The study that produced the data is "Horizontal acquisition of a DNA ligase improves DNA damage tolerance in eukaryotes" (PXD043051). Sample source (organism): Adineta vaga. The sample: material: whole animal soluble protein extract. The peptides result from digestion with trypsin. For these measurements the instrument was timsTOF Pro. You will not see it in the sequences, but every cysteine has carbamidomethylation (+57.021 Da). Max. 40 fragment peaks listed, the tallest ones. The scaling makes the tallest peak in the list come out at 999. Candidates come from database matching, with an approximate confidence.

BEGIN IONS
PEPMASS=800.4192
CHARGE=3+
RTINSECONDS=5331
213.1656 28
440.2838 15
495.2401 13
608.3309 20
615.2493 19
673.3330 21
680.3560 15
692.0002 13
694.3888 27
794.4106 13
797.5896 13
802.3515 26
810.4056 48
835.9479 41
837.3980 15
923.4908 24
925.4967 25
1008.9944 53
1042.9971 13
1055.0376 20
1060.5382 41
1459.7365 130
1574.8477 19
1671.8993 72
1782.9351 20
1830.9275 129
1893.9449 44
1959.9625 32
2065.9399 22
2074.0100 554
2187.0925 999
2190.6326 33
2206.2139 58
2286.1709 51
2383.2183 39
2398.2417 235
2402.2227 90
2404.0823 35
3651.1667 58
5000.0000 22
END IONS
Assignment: LVIGGECPLSLWHLAMLSSSTK, 0.90
Molecular formula: C107H175N27O31S2 | Error: -1.3 ppm | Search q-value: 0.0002 | Order taken from the database: P8-K22
Peaks accounted for:
* 2187.09 = y20
* 2074.01 = y19
* 1830.93 = y16
* 1008.99 = y18++
* 2286.17 = y21
* 835.95 = y15++
* 1959.96 = y17
* 440.28 = b5
* 794.41 = parent-H2O+++